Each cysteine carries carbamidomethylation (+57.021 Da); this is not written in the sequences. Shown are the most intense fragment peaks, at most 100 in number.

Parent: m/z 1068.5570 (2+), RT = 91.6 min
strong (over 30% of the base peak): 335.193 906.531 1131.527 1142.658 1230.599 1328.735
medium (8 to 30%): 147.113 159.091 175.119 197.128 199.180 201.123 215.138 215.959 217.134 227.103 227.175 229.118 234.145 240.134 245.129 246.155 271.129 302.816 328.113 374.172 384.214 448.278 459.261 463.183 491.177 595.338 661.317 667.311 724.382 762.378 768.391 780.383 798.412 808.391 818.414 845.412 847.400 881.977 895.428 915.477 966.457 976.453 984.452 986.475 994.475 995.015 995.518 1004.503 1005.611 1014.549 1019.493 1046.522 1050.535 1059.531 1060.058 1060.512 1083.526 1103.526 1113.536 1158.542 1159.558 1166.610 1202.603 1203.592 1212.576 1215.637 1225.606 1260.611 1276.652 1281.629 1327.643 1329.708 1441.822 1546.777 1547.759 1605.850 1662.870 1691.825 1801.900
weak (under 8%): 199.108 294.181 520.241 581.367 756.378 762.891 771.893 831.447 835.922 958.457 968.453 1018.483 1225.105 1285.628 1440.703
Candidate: FPETGYLWHVPLTFITSK
Match confidence: confident, 99%
Close rivals: n/a
PTMs: none
Error: -4.5 ppm
Bond coverage: 15 of 17
From protein: Endoplasmic reticulum aminopeptidase 1 (Erap1, Q9EQH2)
Neutral mass: 2135.099 Da
Residues the ladder does not order: G5-Y6, L12-T13
Labelled peaks: 147.113 [y1], 159.091 [W immonium], 197.128 [int VP], 199.108 [int PE-CO], 215.138 [int LT], 217.134 [a2], 227.103 [int PE], 234.145 [y2], 245.129 [b2], 335.193 [y3], 374.172 [b3], 448.278 [y4], 459.261 [int PLTF], 595.338 [y5], 661.317 [int PETGYL], 762.378 [b13-H2O²⁺], 808.391 [b7], 831.447 [y14²⁺], 835.922 [b14-H2O²⁺], 881.977 [y15²⁺], 906.531 [y8], 976.453 [b8-H2O], 994.475 [b8], 995.015 [y17²⁺], 995.518 [b17²⁺], 1005.611 [y9], 1060.058 [precursor-NH3²⁺], 1103.526 [a9], 1131.527 [b9], 1142.658 [y10], 1202.603 [a10], 1212.576 [b10-H2O], 1230.599 [b10], 1327.643 [b11], 1328.735 [y11], 1441.822 [y12]

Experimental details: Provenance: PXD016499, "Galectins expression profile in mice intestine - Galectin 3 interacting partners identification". Organism: Mus musculus. Conditions of this sample: strain: C57BL/6; material: jejunum enterocytes. Protease for the digest: trypsin. Frag. method: HCD.